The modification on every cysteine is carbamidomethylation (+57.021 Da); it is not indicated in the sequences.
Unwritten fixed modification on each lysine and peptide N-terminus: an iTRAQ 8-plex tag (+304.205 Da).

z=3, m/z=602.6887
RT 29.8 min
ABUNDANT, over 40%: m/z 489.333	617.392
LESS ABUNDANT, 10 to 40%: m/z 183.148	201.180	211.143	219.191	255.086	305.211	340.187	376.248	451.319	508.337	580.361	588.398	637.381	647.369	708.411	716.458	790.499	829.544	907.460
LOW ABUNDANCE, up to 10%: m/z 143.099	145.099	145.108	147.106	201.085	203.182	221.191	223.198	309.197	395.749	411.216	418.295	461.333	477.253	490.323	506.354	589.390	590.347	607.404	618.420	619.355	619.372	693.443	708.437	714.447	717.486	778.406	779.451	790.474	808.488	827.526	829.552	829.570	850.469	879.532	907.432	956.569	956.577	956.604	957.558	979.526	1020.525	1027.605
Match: ALQPLEAAAEGK [confident, 99%]
Mods: only the fixed ones
Elemental formula: C66[13C]14H136N20[15N]2O24
Theoretical neutral mass: 1805.0508 Da
Precursor error: -3.6 ppm
Measured neutral mass: 1805.044 Da
Order not shown by the fragments: none
Ions assigned: y1 at 451.319; y2 at 508.337; y3 at 637.381; y4 at 708.411; y5 at 779.451; y7 at 979.526; b1 at 376.248; b2 at 489.333; b3 at 617.392; b4 at 714.447; b5 at 827.526; b6 at 956.569; b7 at 1027.605; y3-18 at 619.372; a2 at 461.333; a3 at 589.390; PL-28 internal at 183.148; EA internal at 201.085; PL internal at 211.143; PLE internal at 340.187; tag ion at 305.211
Another precursor seems to contribute: LAVQLVAGGSGVK, charge 3, m/z 603.05; its peaks: b3 at 588.398; y3 at 607.404; b4 at 716.458; b5 at 829.544

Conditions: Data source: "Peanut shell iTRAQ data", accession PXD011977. The sample was prepared from Arachis hypogaea. Sample conditions: run type: fraction series; material: shell; extract: high-pH reversed-phase peptide fraction; itraq channels: mixed treatment conditions. Proteolytic enzyme: trypsin. Which instrument? TripleTOF 5600.